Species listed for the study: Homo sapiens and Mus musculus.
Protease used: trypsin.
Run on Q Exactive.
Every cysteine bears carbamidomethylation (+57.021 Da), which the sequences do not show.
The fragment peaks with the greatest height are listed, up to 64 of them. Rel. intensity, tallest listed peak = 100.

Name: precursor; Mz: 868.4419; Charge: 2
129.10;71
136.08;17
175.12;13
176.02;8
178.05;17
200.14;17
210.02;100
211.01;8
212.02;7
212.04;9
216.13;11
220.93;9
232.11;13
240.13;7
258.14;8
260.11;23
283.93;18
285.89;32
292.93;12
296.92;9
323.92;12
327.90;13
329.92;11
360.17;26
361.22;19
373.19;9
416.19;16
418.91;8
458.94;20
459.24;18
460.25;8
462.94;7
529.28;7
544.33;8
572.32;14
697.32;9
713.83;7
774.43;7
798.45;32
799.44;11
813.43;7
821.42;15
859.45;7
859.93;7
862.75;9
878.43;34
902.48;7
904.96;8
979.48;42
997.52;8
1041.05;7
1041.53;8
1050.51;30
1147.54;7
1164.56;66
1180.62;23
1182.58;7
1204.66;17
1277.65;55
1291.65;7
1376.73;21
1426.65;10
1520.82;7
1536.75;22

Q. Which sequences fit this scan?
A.
1) AKCVINATGPFTDSVR: 99%

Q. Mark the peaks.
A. y1 = 175.12, b2 = 200.14, b3 = 360.17, y3 = 361.22, internal CVI = 373.19, b4 = 459.24, a5 = 544.33, b5 = 572.32, y7 = 821.42, precursor-NH3++ = 859.93, y8 = 878.43, y9 = 979.48, y10 = 1050.51, y11-NH3 = 1147.54, y11 = 1164.56, y12 = 1277.65, y13 = 1376.73, y14 = 1536.75

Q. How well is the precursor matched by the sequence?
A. The calculated m/z equals 868.4434; accordingly, the error equals -1.8 ppm.

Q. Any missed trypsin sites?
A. 1: after K2.

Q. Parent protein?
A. Glycerol-3-phosphate dehydrogenase, mitochondrial (GPD2, P43304, Homo sapiens), residues 283 to 298.